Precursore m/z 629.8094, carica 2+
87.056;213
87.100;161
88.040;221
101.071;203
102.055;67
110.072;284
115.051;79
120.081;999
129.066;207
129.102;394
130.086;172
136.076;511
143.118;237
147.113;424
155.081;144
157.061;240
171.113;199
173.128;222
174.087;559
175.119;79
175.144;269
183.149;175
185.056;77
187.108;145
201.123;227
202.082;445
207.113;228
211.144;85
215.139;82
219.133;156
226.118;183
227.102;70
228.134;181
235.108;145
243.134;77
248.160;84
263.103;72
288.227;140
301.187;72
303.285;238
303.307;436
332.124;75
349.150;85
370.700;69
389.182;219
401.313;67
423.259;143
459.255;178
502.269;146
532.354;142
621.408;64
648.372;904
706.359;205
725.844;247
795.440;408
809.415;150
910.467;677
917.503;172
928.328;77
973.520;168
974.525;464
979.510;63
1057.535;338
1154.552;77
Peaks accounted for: 87.06 -> a1+; 88.04 -> imm D; 101.07 -> imm Q; 120.08 -> imm F; 129.10 -> y1-H2O+; 130.09 -> y1-NH3+; 136.08 -> imm Y; 147.11 -> y1+; 174.09 -> a2+; 185.06 -> b2-NH3+; 202.08 -> b2+; 207.11 -> internal SF-CO; 226.12 -> internal PQ; 235.11 -> internal SF; 263.10 -> internal FD; 332.12 -> b3-NH3+; 349.15 -> b3+; 389.18 -> internal PQY; 423.26 -> y3+; 502.27 -> internal PQYL; 648.37 -> y5+; 795.44 -> y6+; 910.47 -> y7+; 1057.54 -> y8+
Likeliest peptide: NSFDFPQYLK
Est. probability: 99%
Modified residues: none; Elemental formula: C60H83N13O17; Calculated mass: 1257.6030 Da; Precursor mass error: +1.0 ppm; Bonds covered: 6 of 9; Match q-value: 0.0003; Termini: one end was not made by the enzyme

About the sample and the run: The specimen is from Mus musculus. Conditions of this sample: strain: TSGFP trophoblast stem cell line; material: trophoblast stem cells; genotype: Tbl1x-3xFlag overexpression; treatment: PD0325901; dose: 3 µM; extract: anti-FLAG co-immunoprecipitation of nuclear extract, on-bead digest; method: Q Exactive HF. Proteins were subjected to digestion with trypsin. Peptide fragmentation: HCD.